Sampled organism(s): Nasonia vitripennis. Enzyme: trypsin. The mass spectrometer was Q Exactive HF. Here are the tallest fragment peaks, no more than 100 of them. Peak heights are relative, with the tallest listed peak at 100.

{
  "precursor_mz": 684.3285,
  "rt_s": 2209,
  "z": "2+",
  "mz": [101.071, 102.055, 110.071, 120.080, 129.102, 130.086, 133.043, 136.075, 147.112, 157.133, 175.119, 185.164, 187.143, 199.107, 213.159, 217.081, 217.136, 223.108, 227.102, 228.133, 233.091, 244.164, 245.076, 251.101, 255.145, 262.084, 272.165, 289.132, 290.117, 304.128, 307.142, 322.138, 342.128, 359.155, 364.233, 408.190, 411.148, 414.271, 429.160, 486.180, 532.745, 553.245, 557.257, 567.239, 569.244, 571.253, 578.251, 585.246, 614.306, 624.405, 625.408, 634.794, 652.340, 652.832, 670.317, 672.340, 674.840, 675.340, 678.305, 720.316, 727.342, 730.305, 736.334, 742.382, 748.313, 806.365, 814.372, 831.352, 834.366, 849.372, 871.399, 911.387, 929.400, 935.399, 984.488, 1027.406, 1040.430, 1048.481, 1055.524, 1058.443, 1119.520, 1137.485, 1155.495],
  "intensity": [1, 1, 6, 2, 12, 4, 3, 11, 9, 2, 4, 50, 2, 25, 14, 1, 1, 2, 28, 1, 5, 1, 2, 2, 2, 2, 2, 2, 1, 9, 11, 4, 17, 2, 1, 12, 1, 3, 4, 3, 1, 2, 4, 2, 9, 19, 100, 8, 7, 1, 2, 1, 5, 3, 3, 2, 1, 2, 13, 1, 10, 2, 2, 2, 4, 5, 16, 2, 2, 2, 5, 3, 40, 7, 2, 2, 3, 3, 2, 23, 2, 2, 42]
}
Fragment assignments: [(147.11, "y1"), (307.14, "y2"), (408.19, "y3"), (571.25, "y4"), (670.32, "y5"), (727.34, "y6"), (814.37, "y7"), (929.40, "y8"), (1058.44, "y9"), (1155.50, "y10"), (578.25, "y10++"), (634.79, "y11++"), (213.16, "b2"), (129.10, "y1-H2O"), (130.09, "y1-NH3"), (289.13, "y2-H2O"), (290.12, "y2-NH3"), (553.25, "y4-H2O"), (911.39, "y8-H2O"), (1040.43, "y9-H2O"), (1137.49, "y10-H2O"), (569.24, "y10-H2O++"), (185.16, "a2"), (199.11, "internal-PE-CO"), (217.08, "internal-ED-CO"), (227.10, "internal-PE"), (245.08, "internal-ED"), (262.08, "internal-TC[Carbamidomethyl]"), (342.13, "internal-PED"), (359.16, "internal-DSGV"), (429.16, "internal-PEDS"), (486.18, "internal-PEDSG"), (585.25, "internal-PEDSGV"), (102.06, "imm. E"), (133.04, "imm. C(cam)"), (136.08, "imm. Y")]
Match: VIPEDSGVYTC[Carbamidomethyl]K [0.99]
Error: -1.0 ppm | Bond coverage: 11 of 11 | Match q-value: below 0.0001 | Neutral mass: 1366.642 Da | Residues whose order the peaks leave open: none